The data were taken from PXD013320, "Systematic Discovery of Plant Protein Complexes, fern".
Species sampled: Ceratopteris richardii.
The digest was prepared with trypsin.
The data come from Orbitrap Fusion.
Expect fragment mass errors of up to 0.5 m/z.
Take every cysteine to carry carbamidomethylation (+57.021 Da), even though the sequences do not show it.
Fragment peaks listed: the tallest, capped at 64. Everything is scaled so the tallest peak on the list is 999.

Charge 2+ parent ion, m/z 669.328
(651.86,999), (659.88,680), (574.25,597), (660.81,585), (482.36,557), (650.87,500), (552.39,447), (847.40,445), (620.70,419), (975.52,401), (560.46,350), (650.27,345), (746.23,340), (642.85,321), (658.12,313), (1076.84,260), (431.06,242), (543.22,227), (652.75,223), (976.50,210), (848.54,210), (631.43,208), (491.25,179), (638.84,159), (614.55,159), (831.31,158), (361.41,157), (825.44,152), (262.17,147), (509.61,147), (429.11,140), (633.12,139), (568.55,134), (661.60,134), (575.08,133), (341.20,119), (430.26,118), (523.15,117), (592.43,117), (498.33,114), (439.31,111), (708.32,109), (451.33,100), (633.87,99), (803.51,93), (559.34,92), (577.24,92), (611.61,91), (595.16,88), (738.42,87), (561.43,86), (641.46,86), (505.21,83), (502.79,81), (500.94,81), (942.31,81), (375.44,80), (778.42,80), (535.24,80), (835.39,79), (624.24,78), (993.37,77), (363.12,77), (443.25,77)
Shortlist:
  YAQQTDAGQLSR | 0.99
Modified residues: none | Calculated mass: 1336.6371 Da | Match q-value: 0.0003 | Source protein: Uncharacterized protein (KP509_04G082400, A0A8T2UUV7) | Taxon: Ceratopteris richardii
Annotation:
(651.86,999) = ?, (659.88,680) = precursor-H2O++, (574.25,597) = b5-H2O, (660.81,585) = ?, (482.36,557) = ?, (650.87,500) = ?, (552.39,447) = y10++, (847.40,445) = y8, (620.70,419) = ?, (975.52,401) = y9, (560.46,350) = y5, (650.27,345) = ?, (746.23,340) = y7, (642.85,321) = ?, (658.12,313) = ?, (1076.84,260) = ?, (431.06,242) = ?, (543.22,227) = ?, (652.75,223) = ?, (976.50,210) = y9 13C, (848.54,210) = y8 13C, (631.43,208) = y6, (491.25,179) = b4, (638.84,159) = ?, (614.55,159) = ?, (831.31,158) = ?, (361.41,157) = ?, (825.44,152) = ?, (262.17,147) = y2, (509.61,147) = ?, (429.11,140) = ?, (633.12,139) = ?, (568.55,134) = ?, (661.60,134) = ?, (575.08,133) = b5-H2O 13C, (341.20,119) = ?, (430.26,118) = ?, (523.15,117) = ?, (592.43,117) = b5, (498.33,114) = ?, (439.31,111) = ?, (708.32,109) = ?, (451.33,100) = ?, (633.87,99) = ?, (803.51,93) = ?, (559.34,92) = ?, (577.24,92) = ?, (611.61,91) = ?, (595.16,88) = ?, (738.42,87) = ?, (561.43,86) = y5 13C, (641.46,86) = ?, (505.21,83) = ?, (502.79,81) = ?, (500.94,81) = ?, (942.31,81) = ?, (375.44,80) = y3, (778.42,80) = b7, (535.24,80) = ?, (835.39,79) = b8, (624.24,78) = ?, (993.37,77) = ?, (363.12,77) = b3, (443.25,77) = ?